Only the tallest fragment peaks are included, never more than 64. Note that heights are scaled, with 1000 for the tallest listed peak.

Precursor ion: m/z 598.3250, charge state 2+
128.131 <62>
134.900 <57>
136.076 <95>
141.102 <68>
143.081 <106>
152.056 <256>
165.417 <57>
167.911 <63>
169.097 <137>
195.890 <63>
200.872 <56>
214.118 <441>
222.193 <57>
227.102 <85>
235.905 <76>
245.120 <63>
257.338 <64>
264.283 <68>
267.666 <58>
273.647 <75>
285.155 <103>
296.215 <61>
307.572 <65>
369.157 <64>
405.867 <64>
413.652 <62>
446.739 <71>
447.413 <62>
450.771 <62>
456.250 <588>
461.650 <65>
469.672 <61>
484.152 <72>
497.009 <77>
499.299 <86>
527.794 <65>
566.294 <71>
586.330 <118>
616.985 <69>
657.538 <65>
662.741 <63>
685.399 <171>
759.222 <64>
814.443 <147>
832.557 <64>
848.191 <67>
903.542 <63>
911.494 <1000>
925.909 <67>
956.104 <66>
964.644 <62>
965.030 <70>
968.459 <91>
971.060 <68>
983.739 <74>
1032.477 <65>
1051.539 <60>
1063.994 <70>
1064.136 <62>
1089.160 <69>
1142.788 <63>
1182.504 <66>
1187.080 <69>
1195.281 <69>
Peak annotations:
mz,ion
141.10,internal-AP-CO
143.08,b(2)
169.10,internal-AP
214.12,b(3)
227.10,internal-PE
285.16,b(4)
456.25,y(9) 2+
499.30,y(5)
586.33,y(6)
685.40,y(7)
814.44,y(8)
911.49,y(9)
Best candidate: AAAAPEVSPLGGR
Match confidence: confident, 99%
Mods: none; Monoisotopic mass: 1194.6357 Da; Precursor error: -0.2 ppm; Explained intensity: 46%; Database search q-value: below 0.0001; Protein match: Enhancer of mRNA-decapping protein 4 C-terminal domain-containing protein (CHLRE_12g553100v5, A0A2K3D603); Protein positions: 706-718; Protein's organism: Chlamydomonas reinhardtii; Neutral mass: 1194.635 Da

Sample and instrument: Origin (species): Chlamydomonas reinhardtii. Sample conditions: material: soluble secretome of mating gametes; extract: SDS-PAGE gel slice, tryptic digest. Digestion was done with trypsin. Run on Orbitrap Fusion.